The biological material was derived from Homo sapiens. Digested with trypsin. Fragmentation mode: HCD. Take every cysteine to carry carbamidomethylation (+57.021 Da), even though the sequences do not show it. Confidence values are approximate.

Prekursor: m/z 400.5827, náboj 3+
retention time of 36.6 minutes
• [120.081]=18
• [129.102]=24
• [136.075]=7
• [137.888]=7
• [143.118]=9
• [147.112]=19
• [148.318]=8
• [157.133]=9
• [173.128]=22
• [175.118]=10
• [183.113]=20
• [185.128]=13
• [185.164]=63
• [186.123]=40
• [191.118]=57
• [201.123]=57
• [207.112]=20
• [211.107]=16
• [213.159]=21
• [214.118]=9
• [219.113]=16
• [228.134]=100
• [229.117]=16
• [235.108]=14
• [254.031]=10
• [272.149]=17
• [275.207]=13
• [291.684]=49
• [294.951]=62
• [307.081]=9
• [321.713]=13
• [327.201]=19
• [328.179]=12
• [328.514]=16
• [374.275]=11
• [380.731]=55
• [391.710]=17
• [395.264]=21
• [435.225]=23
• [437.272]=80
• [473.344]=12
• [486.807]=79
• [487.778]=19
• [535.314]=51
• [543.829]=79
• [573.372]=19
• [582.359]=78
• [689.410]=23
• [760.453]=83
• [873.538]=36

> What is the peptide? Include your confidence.
* LNVIAESVVKK (99%)

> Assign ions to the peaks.
129.102 y1-H2O | 147.112 y1 | 157.133 IA-CO internal | 185.128 IA internal | 185.164 VI-CO internal | 186.123 NV-CO internal | 211.107 b2-NH3 | 213.159 VI internal | 214.118 NV internal | 228.134 b2 | 275.207 y2 | 327.201 b3 | 374.275 y3 | 380.731 y7 2+ | 437.272 y8 2+ | 473.344 y4 | 486.807 y9 2+ | 535.314 y10-NH3 2+ | 543.829 y10 2+ | 760.453 y7 | 873.538 y8

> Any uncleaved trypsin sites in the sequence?
Yes, 1; the enzyme did not cut after K10.

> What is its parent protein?
Polyphosphoinositide phosphatase (FIG4, Q92562), residues 433 to 443.

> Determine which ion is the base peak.
m/z 228.134 is b2: the first 2 residues (LN), charge 1+.

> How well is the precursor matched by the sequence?
Expected m/z 400.5835; deviation -1.9 ppm.